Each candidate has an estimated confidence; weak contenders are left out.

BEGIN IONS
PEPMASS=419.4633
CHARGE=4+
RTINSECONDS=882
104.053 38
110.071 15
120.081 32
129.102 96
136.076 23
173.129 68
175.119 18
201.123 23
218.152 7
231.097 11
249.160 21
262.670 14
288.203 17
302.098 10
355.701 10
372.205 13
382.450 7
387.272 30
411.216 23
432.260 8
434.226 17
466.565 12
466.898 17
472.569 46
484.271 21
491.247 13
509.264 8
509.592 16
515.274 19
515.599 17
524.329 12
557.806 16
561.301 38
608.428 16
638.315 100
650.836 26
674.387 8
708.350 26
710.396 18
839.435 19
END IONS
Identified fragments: {"immonium M": 104.05, "immonium H": 110.07, "immonium F": 120.08, "y1": 175.12, "y4++": 262.67, "y2": 288.20, "internal-N(+0.98)GE": 302.10, "y6++": 355.70, "y9+++": 372.21, "y3": 387.27, "y7-H2O++": 411.22, "y11+++": 434.23, "y12+++": 472.57, "y8++": 484.27, "y4": 524.33, "y9++": 557.81, "y11++": 650.84, "y12++": 708.35, "y6": 710.40, "y7": 839.44}
Hits:
1. MKN(+0.98)GEFKEGEHVLR	secure
PTMs: deamidation on N3
Calculated mass: 1673.8195 Da
Share of listed intensity explained: 45%
Precursor neutral mass: 1673.824 Da
Residues whose order the peaks leave open: M1-K2, G4-E5, G9-E10

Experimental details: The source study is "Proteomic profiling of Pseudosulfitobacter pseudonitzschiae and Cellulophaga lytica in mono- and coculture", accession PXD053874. Species in the dataset: Cellulophaga lytica and Pseudosulfitobacter pseudonitzschiae. Sample details: material: cells from agar colonies; medium: RMAR agar (1.2% agar). Protease for the digest: trypsin. The fragmentation method was HCD, and the measurements were made on Orbitrap Exploris 480.